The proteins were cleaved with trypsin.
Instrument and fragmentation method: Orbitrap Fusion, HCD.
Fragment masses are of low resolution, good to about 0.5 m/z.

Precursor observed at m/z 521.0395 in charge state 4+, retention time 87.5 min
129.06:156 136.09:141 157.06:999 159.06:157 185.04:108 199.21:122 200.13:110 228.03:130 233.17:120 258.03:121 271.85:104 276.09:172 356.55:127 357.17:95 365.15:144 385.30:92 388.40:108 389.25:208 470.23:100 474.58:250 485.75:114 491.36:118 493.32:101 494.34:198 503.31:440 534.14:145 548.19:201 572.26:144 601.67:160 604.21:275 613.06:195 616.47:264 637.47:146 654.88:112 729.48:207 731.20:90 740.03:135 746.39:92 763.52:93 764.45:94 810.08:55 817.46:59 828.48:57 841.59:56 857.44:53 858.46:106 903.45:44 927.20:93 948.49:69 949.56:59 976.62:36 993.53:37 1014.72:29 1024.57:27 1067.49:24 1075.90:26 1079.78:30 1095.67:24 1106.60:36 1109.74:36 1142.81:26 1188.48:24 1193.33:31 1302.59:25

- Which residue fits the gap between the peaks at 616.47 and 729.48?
  For a gap of 113.01, the match is leucine or isoleucine (L/I), with residue mass 113.08.

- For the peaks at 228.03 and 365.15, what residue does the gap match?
  That is a gap of 137.12, so it matches histidine (H) (residue mass 137.06).

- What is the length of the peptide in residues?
  17 amino acid residues.

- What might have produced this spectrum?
  LNHNVKELFQELLNLEK 0.99

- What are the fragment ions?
  503.31,y4+
616.47,y5+
389.25,y3+
729.48,y6+
548.19,b9++
276.09,y2+
129.06,y1-H2O+
365.15,b3+
228.03,b2+
858.46,y7+
948.49,b8+
817.46,b7-H2O+
903.45,b15++
1095.67,b9+

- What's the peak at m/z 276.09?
  m/z 276.09: y2+, the last 2 residues (EK), charge 1+.